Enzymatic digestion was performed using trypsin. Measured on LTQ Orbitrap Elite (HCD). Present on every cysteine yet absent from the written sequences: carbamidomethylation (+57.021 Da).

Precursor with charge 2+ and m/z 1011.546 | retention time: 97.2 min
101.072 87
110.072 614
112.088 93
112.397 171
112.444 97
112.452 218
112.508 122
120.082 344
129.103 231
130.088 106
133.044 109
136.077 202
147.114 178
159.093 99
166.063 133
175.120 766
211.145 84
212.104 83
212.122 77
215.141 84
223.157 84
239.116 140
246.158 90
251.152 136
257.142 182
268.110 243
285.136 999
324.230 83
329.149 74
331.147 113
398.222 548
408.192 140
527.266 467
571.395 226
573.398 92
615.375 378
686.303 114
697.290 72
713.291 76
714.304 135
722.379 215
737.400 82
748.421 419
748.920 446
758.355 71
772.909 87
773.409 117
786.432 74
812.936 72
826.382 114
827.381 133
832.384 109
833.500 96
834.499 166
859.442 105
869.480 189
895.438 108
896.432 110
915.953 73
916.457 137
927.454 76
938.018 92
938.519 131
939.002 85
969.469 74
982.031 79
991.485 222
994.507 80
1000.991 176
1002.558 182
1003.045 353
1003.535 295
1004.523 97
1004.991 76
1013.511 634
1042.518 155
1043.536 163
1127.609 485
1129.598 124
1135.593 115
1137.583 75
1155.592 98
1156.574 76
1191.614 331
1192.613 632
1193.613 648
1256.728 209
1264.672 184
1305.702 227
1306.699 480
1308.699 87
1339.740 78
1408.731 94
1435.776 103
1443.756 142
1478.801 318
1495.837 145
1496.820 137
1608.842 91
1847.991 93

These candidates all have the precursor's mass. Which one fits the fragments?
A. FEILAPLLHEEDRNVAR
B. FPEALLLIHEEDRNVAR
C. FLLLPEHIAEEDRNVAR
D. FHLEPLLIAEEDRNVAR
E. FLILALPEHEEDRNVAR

It's D: FHLEPLLIAEEDRNVAR.

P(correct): 0.99
Annotation: b2 = 285.136, y1 = 175.120, immonium H = 110.072, b3 = 398.222, b4 = 527.266, y13 2+ M+1 = 748.920, y13 2+ = 748.421, y5 = 615.375, precursor-NH3 2+ = 1003.045, immonium F = 120.082, y13-NH3 = 1478.801, y15 2+ = 869.480, a2 = 257.142, precursor-H2O 2+ = 1002.558, y13 = 1495.837, y16 2+ M+1 = 938.519, b13-H2O 2+ = 773.409, y7 = 859.442, y10-NH3 = 1155.592, b16 = 1847.991, immonium R-NH3 = 112.088, y16 2+ = 938.018, y2 = 246.158, int PLL = 324.230, b6 = 737.400, y14 2+ = 812.936